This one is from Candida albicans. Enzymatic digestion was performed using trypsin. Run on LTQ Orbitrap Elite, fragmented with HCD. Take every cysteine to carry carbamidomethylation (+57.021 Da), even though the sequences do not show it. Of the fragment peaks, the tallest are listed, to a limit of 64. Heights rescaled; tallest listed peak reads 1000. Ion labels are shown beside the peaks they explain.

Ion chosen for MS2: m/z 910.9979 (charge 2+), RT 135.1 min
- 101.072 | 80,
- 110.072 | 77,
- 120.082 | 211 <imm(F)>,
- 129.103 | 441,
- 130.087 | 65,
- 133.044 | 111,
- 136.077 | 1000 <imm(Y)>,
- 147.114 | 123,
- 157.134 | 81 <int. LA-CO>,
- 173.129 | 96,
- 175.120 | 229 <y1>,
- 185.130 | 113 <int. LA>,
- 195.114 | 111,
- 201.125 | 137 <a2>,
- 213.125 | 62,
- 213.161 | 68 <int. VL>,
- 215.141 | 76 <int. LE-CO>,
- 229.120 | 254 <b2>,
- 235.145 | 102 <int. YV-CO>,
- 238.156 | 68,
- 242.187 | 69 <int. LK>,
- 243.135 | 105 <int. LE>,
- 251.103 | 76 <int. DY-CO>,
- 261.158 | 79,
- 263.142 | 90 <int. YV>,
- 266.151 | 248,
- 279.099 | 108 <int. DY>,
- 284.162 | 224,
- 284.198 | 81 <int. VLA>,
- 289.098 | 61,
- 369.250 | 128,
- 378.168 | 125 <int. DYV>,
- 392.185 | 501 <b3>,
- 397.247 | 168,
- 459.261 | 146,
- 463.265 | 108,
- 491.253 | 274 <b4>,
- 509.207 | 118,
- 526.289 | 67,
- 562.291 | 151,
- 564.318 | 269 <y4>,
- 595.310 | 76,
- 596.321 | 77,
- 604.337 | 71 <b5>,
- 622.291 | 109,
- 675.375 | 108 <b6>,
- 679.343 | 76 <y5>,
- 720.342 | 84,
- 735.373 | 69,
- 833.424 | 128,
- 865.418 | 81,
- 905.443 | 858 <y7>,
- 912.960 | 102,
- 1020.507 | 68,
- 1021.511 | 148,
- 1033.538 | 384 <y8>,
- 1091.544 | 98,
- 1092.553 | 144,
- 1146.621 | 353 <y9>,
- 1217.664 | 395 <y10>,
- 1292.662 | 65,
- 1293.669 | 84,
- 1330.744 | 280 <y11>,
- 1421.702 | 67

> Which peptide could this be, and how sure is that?
LDYVLALKPEDFLER, 0.99

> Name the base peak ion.
The peak at m/z 136.077 is assigned to imm(Y), which represents the immonium ion of tyrosine.

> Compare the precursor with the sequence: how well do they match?
Theory gives m/z 910.9933; the error is then +5.1 ppm.

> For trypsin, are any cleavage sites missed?
Zero missed sites.